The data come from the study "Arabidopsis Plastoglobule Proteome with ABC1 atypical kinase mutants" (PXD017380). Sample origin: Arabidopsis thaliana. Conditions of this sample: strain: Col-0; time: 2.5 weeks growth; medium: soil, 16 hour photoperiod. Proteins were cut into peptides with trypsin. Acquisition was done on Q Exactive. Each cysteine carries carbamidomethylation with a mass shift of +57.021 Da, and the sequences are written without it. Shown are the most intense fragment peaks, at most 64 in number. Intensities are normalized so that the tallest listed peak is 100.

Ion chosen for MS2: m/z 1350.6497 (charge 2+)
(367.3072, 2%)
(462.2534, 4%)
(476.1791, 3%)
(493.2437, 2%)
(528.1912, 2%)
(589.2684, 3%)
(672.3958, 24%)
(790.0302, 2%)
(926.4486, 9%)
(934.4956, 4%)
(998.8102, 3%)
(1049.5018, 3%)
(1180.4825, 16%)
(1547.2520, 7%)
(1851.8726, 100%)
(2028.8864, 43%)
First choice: LFIQTMDPADEDKFDFDPLDVTK
Posterior probability: 0.60
Also possible: none
Neutral mass: 2699.285 Da
Peak identities:
462.2534	y_4
672.3958	y_6
934.4956	y_8
1049.5018	y_9
1851.8726	y_16
926.4486	y_16^2
2028.8864	b_17